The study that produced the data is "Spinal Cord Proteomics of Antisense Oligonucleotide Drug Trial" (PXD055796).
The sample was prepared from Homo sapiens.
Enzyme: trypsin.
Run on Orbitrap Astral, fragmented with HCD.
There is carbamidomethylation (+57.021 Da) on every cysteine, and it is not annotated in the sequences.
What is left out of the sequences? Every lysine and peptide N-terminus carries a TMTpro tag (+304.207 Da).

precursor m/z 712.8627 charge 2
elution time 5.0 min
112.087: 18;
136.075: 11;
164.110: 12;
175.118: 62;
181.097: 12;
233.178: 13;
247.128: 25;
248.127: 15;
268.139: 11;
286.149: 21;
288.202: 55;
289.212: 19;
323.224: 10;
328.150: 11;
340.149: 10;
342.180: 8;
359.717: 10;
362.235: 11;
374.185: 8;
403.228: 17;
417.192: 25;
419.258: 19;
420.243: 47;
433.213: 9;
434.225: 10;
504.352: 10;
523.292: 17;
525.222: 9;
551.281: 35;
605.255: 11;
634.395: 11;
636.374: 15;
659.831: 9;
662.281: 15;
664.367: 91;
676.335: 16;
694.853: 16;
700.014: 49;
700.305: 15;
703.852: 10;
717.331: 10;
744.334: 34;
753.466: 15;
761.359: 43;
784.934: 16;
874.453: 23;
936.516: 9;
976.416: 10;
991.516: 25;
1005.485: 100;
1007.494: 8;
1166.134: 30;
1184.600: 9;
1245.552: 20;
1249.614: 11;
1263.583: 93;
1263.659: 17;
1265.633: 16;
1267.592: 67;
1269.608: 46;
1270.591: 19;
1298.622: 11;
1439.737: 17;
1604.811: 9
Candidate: DMIPTEMQR, almost certain
Modifications: only the fixed ones; Chemical formula: C53[13C]7H102N14[15N]2O19S2; Precursor mass error: -1.1 ppm; Share of listed intensity explained: 40%; Protein match: Rho guanine nucleotide exchange factor 1 (ARHGEF1, Q92888); Taxon: Homo sapiens; Measured neutral mass: 1423.711 Da
Peaks accounted for: {"175.118": "y1", "434.225": "y3", "761.359": "y6", "874.453": "y7", "1005.485": "y8", "420.243": "b1", "551.281": "b2", "664.367": "b3", "991.516": "b6", "286.149": "y2-NH3", "417.192": "y3-NH3", "744.334": "y6-NH3", "523.292": "a2", "636.374": "a3", "703.852": "prec-H2O++", "328.150": "internal-PTE", "112.087": "imm R-NH3"}